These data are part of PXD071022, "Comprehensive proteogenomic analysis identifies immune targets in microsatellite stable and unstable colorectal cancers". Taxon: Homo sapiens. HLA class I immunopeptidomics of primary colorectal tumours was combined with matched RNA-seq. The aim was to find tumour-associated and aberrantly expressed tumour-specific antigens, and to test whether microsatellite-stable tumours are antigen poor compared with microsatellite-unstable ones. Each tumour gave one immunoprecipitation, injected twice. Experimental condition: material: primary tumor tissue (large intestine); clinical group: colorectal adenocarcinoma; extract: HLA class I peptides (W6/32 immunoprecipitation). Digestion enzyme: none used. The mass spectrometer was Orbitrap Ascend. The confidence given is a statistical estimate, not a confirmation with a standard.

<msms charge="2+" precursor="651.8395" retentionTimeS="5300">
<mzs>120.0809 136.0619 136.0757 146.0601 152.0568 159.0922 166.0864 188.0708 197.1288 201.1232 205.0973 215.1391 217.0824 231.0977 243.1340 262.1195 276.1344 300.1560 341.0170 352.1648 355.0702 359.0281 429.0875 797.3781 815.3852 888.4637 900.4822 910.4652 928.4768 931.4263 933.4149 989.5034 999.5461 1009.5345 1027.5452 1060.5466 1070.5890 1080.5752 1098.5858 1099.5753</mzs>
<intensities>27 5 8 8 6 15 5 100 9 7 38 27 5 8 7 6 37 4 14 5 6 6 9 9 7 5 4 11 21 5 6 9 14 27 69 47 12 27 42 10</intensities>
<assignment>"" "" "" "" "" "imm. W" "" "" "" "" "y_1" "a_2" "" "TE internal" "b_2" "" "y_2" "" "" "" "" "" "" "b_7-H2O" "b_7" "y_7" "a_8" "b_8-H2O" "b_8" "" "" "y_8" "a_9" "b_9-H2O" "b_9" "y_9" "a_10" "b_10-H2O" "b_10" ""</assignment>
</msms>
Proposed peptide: EIATERDLVAW (99%)
Modified residues: none
Monoisotopic mass: 1301.6616 Da
Intensity explained: 63%
Cleavages seen: 7 of 10
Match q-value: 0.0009
Protein match: PH-interacting protein (PHIP, Q8WWQ0)
Organism: Homo sapiens
Neutral mass: 1301.664 Da